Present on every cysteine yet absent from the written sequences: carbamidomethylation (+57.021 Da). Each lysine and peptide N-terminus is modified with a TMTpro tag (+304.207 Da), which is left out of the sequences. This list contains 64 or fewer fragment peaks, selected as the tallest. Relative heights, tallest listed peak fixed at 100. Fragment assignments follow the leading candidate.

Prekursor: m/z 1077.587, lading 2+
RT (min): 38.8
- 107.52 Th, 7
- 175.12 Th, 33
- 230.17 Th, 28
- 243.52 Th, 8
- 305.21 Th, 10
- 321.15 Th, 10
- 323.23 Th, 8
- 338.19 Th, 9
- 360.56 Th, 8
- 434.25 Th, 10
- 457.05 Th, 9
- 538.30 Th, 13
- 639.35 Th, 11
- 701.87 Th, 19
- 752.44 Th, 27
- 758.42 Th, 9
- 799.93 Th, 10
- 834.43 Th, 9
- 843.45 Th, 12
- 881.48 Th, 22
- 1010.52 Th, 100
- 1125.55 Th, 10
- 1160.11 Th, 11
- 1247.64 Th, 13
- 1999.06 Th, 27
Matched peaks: 175.12 (y1 +R) | 338.19 (y2 +Y) | 538.30 (y4 +SL) | 639.35 (y5 +T) | 752.44 (y6 +I) | 881.48 (y7 +E) | 1010.52 (y8 +E) | 1125.55 (y9 +D) | 434.25 (b1 +E) | 701.87 (b6 2+) | 758.42 (b7 2+ +I) | 321.15 (y2-NH3) | 799.93 (b8-H2O 2+) | 843.45 (b9-H2O 2+)
Candidate sequences:
* EKYDEEITSLYR - 0.99
Molecular formula: C84[13C]14H154N18[15N]4O31 | Monoisotopic mass: 2153.1501 Da | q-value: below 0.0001

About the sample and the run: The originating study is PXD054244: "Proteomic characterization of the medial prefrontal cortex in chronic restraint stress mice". The origin of the sample is Mus musculus. Digest: trypsin. The measurements were made on Orbitrap Fusion Lumos.